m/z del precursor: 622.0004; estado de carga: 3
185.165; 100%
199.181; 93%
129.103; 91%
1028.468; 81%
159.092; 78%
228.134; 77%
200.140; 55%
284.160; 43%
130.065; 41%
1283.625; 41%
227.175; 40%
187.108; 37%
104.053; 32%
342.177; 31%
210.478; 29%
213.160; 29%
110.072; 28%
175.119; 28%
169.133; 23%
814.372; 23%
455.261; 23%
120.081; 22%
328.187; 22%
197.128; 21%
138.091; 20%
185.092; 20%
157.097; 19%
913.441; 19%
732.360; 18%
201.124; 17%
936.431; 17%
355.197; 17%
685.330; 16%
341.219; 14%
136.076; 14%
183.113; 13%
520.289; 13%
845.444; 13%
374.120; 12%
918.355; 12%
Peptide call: LLSPVAPHLAEELW[Dioxidation]EK - 0.30
Measured neutral mass: 1862.979 Da
Explained peaks: immonium H at 110.07; y(1)-H2O at 129.10; immonium W at 159.09; a(2) at 199.18; b(2) at 227.18; int. SPV at 284.16; int. SPVA at 355.20; y(7) at 936.43; y(10) at 1283.63

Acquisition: Sample organism: Bacillus subtilis subsp. subtilis str. 168. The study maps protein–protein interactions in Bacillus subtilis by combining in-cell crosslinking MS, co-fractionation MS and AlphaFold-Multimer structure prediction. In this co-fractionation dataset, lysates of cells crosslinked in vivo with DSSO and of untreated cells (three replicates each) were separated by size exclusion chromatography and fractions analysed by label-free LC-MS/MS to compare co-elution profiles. Experimental condition: strain: 168. Proteins were subjected to digestion with trypsin. The spectra were recorded on Q Exactive.